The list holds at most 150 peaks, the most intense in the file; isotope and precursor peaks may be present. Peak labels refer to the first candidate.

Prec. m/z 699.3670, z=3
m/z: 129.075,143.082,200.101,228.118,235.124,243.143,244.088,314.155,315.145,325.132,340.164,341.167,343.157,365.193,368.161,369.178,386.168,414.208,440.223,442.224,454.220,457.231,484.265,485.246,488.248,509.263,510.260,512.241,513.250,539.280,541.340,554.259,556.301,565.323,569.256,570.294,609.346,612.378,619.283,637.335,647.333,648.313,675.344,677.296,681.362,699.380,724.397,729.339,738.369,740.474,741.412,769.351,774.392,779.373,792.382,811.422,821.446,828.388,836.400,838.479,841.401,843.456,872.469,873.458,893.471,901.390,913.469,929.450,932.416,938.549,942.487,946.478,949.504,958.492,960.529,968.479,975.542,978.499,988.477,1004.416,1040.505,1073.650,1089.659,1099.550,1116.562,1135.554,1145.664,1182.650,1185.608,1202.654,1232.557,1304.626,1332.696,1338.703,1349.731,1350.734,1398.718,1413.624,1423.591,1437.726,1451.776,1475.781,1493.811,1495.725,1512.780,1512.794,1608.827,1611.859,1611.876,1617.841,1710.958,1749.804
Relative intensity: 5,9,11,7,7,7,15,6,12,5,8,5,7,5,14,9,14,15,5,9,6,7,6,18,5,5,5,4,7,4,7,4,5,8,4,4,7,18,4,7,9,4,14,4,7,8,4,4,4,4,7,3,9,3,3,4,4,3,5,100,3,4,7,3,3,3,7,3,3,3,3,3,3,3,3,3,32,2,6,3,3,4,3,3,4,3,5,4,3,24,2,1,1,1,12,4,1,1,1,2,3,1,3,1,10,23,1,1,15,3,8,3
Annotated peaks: 838.479 -> y8; 975.542 -> y9; 1202.654 -> y12; 1512.794 -> y14; 612.378 -> y6; 1611.876 -> y15; 386.168 -> b5; 368.161 -> b5-H2O; 1349.731 -> y13; 200.101 -> b3; 143.082 -> b2; 1710.958 -> y16; 541.340 -> y5; 741.412 -> y7; 913.469 -> y17++; 365.193 -> internal-GGLH; 1145.664 -> y11; 1350.734 -> y13 isotope; 821.446 -> y8-NH3; 724.397 -> y7-NH3; 958.492 -> y9-NH3; 1332.696 -> y13-NH3
Best candidate: AAGADVVYFGGLHPEAGPLVR
Est. probability: 99%
Next best: n/a
Formula: C96H146N26O27 | Precursor error: -2.8 ppm | Explained intensity: 42% | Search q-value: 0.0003

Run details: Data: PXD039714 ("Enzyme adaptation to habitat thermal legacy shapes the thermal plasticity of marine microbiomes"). Recorded for this sample: organism: marine sediment microbial community; material: marine sediment proteome. The peptides come from proteins digested with trypsin. Tandem mass spectra were obtained on TripleTOF 5600.